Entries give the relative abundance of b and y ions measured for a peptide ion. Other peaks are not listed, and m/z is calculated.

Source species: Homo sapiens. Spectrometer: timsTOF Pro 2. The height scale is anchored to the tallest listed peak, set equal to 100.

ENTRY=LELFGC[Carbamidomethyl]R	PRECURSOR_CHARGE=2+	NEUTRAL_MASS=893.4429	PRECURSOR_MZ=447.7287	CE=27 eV
243.134   16.3% (b2)
356.218   4.6% (b3)
392.171   36.9% (y3)
539.240   100.0% (y4)
652.324   90.9% (y5)
781.366   60.1% (y6)
$$$$

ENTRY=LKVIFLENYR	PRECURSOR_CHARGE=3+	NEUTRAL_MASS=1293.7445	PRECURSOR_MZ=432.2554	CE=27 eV
338.182   31.4% (y2)
341.255   57.1% (b3)
581.268   100.0% (y4)
694.352   28.6% (y5)
841.420   65.7% (y6)
$$$$

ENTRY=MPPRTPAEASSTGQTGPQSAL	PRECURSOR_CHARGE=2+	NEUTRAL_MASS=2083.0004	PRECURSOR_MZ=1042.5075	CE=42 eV
482.254   84.5% (b4)
515.282   36.6% (y5)
572.304   71.8% (y6)
583.302   15.5% (b5)
673.352   33.8% (y7)
751.392   56.3% (b7)
858.432   100.0% (y9)
959.479   33.8% (y10)
1038.504   32.4% (b10)
1133.543   49.3% (y12)
1226.583   28.2% (b12)
1411.663   38.0% (b14)
1512.711   14.1% (b15)
1569.733   32.4% (b16)
$$$$

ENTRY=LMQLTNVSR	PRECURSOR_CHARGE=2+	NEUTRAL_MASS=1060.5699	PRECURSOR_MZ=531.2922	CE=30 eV
245.132   8.6% (b2)
262.151   19.9% (y2)
361.219   9.0% (y3)
373.190   30.8% (b3)
475.262   10.2% (y4)
486.274   20.3% (b4)
576.310   56.0% (y5)
689.394   100.0% (y6)
800.433   12.8% (b7)
817.453   39.8% (y7)
948.493   4.9% (y8)
$$$$